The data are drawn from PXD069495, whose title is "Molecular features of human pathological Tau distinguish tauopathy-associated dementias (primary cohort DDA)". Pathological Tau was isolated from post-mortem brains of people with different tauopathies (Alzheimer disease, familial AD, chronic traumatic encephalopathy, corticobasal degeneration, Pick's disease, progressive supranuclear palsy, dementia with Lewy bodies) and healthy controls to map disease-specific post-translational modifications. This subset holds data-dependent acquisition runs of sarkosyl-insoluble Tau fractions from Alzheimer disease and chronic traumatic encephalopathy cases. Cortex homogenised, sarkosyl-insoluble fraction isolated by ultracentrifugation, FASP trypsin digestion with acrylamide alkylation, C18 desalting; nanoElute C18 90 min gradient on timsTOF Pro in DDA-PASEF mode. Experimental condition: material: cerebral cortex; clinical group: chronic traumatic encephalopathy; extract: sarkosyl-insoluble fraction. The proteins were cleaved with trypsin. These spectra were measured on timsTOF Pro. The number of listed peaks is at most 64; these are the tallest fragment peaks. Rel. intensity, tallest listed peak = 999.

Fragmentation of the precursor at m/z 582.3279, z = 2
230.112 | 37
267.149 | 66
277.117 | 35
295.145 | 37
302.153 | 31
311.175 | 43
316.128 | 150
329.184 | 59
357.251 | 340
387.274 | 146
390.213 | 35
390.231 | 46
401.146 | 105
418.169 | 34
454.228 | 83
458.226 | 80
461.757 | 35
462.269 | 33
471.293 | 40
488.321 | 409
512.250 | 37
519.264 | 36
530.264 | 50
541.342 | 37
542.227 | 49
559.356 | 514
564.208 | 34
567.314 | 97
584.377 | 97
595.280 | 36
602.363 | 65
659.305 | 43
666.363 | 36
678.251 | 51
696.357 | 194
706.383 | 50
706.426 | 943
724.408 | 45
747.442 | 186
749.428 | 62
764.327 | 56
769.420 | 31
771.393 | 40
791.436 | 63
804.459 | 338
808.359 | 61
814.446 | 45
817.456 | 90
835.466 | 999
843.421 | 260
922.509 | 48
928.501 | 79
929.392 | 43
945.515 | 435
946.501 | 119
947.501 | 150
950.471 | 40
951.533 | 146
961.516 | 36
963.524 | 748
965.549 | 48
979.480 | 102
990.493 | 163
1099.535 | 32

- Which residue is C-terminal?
  Arginine [R].

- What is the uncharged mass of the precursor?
  Computed: 1162.641 Da. Method: (m/z − 1.00728) × 2.

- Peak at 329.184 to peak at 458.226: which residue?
  Subtraction gives 129.042, which matches the residue mass of glutamate (E) (129.043).

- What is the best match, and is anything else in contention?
  SLQEFATVLR - secure, 99%

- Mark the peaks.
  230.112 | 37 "unknown"
267.149 | 66 "unknown"
277.117 | 35 "internal EF"
295.145 | 37 "unknown"
302.153 | 31 "unknown"
311.175 | 43 "b3-H2O"
316.128 | 150 "unknown"
329.184 | 59 "b3"
357.251 | 340 "unknown"
387.274 | 146 "y3"
390.213 | 35 "unknown"
390.231 | 46 "unknown"
401.146 | 105 "unknown"
418.169 | 34 "unknown"
454.228 | 83 "unknown"
458.226 | 80 "b4"
461.757 | 35 "unknown"
462.269 | 33 "unknown"
471.293 | 40 "y4-NH3"
488.321 | 409 "y4"
512.250 | 37 "unknown"
519.264 | 36 "unknown"
530.264 | 50 "unknown"
541.342 | 37 "y5-H2O"
542.227 | 49 "unknown"
559.356 | 514 "y5"
564.208 | 34 "unknown"
567.314 | 97 "unknown"
584.377 | 97 "unknown"
595.280 | 36 "unknown"
602.363 | 65 "unknown"
659.305 | 43 "b6-NH3"
666.363 | 36 "unknown"
678.251 | 51 "unknown"
696.357 | 194 "unknown"
706.383 | 50 "unknown"
706.426 | 943 "y6"
724.408 | 45 "unknown"
747.442 | 186 "unknown"
749.428 | 62 "unknown"
764.327 | 56 "unknown"
769.420 | 31 "unknown"
771.393 | 40 "unknown"
791.436 | 63 "unknown"
804.459 | 338 "unknown"
808.359 | 61 "unknown"
814.446 | 45 "unknown"
817.456 | 90 "y7-H2O"
835.466 | 999 "y7"
843.421 | 260 "unknown"
922.509 | 48 "unknown"
928.501 | 79 "unknown"
929.392 | 43 "unknown"
945.515 | 435 "y8-H2O"
946.501 | 119 "y8-NH3"
947.501 | 150 "unknown"
950.471 | 40 "unknown"
951.533 | 146 "unknown"
961.516 | 36 "unknown"
963.524 | 748 "y8"
965.549 | 48 "unknown"
979.480 | 102 "unknown"
990.493 | 163 "unknown"
1099.535 | 32 "unknown"

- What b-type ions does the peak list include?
  b3 and b4.

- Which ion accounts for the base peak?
  At m/z 835.466 the ion is y7, which denotes the last 7 residues (EFATVLR), charge 1+.

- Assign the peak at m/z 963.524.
  m/z 963.524 is labelled y8, which refers to the last 8 residues (QEFATVLR), charge 1+.

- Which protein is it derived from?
  Rho GTPase-activating protein 26 (ARHGAP26, Q9UNA1), residues 86 to 95.